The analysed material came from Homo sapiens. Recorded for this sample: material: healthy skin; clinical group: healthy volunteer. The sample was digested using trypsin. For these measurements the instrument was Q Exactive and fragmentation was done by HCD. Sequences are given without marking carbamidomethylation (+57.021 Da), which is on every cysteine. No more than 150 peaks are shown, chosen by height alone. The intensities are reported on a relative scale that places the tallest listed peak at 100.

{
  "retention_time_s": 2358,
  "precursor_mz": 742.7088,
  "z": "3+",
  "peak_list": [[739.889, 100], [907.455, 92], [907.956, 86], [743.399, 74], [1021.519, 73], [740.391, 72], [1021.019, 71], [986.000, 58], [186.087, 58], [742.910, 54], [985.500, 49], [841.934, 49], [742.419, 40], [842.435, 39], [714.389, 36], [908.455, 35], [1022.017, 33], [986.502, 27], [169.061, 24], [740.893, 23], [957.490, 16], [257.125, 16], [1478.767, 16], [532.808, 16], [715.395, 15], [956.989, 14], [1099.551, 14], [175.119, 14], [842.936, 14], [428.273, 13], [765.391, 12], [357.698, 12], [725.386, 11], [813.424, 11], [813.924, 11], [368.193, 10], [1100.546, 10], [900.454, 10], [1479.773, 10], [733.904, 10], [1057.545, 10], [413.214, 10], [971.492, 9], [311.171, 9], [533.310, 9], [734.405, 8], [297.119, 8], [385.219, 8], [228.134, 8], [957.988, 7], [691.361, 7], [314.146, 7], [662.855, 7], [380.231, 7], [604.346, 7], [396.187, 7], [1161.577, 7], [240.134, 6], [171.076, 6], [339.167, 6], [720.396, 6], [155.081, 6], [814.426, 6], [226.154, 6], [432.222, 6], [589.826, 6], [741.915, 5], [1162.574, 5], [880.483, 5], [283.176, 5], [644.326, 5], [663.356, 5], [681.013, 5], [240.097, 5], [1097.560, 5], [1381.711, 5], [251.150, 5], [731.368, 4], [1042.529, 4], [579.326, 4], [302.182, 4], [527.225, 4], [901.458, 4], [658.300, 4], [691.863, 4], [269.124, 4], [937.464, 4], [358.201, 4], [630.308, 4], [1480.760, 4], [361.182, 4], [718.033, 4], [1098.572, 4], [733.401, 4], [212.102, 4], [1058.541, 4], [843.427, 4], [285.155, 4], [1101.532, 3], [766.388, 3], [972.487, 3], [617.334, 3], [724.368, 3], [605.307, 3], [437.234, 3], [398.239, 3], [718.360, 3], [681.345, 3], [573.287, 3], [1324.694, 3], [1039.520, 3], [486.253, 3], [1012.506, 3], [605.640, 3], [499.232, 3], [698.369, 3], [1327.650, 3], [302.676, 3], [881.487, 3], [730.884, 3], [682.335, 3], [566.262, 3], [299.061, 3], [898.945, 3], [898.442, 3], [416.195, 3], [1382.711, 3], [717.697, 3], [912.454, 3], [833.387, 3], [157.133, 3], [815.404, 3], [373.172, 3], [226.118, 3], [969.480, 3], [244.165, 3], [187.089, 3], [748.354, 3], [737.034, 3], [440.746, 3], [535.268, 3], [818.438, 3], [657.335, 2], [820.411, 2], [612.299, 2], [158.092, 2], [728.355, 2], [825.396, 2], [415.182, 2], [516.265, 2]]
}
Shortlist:
1. GQAGVMGFPGPKGAAGEPGKAGER, almost certain, 99%
Molecular formula: C95H152N30O30S; Monoisotopic mass: 2225.1011 Da; Error: +1.5 ppm; Explained intensity: 72%; Bonds covered: 18 of 23; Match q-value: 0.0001; From protein: Collagen alpha-1(I) chain (COL1A1, P02452); Precursor neutral mass: 2225.105 Da; Stretches of unproven order: G1-Q2, P11-K12, G16-E17, G19-K20, G22-E23
Peak labels: 155.08 (int PG), 158.09 (a2), 169.06 (b2-NH3), 175.12 (y1), 186.09 (b2), 187.09 (b2 M+1), 226.15 (int PK), 228.13 (int AGV), 240.10 (b3-NH3), 257.13 (b3), 283.18 (int GPK), 297.12 (b4-NH3), 314.15 (b4), 357.70 (y7^2), 358.20 (y7^2 M+1), 361.18 (y3), 380.23 (int PGPK), 385.22 (a5), 396.19 (b5-NH3), 413.21 (b5), 432.22 (y4), 486.25 (y10^2), 527.23 (b6-NH3), 617.33 (y6), 657.34 (y21^3), 662.86 (y14^2), 663.36 (y14^2 M+1), 681.01 (y22^3), 681.35 (y22^3 M+1), 691.36 (y15^2), 691.86 (y15^2 M+1), 714.39 (y7), 715.40 (y7 M+1), 730.88 (y16-H2O^2), 737.03 (precursor-NH3^3), 739.89 (y16^2), 740.39 (y16^2 M+1), 740.89 (y16^2 M+2), 813.42 (y17^2), 813.92 (y17^2 M+1), 814.43 (y17^2 M+2), 825.40 (b19-NH3^2), 841.93 (y18^2), 842.44 (y18^2 M+1), 842.94 (y18^2 M+2), 898.44 (y19-H2O^2), 898.95 (y19-H2O^2 M+1), 900.45 (y9), 901.46 (y9 M+1), 907.46 (y19^2), 907.96 (y19^2 M+1), 908.46 (y19^2 M+2), 956.99 (y20^2), 957.49 (y20^2 M+1), 957.99 (y20^2 M+2), 971.49 (y10), 985.50 (y21^2), 986.00 (y21^2 M+1), 986.50 (y21^2 M+2), 1012.51 (y22-NH3^2), 1021.02 (y22^2), 1021.52 (y22^2 M+1), 1022.02 (y22^2 M+2), 1042.53 (y11), 1099.55 (y12), 1100.55 (y12 M+1), 1324.69 (y14), 1381.71 (y15), 1382.71 (y15 M+1), 1478.77 (y16), 1479.77 (y16 M+1)